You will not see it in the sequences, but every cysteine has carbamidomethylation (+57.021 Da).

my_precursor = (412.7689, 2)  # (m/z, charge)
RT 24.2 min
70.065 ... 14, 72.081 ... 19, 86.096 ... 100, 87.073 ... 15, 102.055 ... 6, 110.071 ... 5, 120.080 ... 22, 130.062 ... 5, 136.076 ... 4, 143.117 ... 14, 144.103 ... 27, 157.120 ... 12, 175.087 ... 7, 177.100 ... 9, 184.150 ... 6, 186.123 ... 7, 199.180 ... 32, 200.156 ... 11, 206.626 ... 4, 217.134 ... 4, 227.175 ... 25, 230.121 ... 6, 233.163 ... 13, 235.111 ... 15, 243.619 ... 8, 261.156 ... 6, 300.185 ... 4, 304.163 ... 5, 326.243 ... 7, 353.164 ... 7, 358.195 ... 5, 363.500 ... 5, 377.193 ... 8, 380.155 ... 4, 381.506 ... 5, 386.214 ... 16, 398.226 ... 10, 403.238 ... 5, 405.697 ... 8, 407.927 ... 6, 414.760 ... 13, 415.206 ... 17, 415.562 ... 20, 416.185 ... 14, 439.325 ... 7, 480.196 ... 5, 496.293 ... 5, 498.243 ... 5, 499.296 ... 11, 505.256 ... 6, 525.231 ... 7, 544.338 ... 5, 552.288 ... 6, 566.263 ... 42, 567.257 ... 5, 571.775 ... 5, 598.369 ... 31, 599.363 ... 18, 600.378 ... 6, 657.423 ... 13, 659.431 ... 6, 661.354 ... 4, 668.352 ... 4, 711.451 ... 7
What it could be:
- LLVLPNR (confidence 0.90)
Mods: none | Error: -5.7 ppm | Matched intensity: 36% | Cleavages seen: 4 of 6 | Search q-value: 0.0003 | Measured neutral mass: 823.523 Da | Residues the ladder does not order: P5-R7
What each peak is: imm(P) at 70.065, imm(V) at 72.081, imm(L/I) at 86.096, a2 at 199.180, b2 at 227.175, b3 at 326.243, y3 at 386.214, b4 at 439.325, y4 at 499.296, y5 at 598.369, y6 at 711.451

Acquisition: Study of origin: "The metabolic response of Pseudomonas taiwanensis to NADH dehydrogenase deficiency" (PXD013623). Sample species: Pseudomonas taiwanensis. Sample conditions: strain: VLB120; material: cells. enzyme=trypsin. For these measurements the instrument was 6550 iFunnel Q-TOF LC/MS.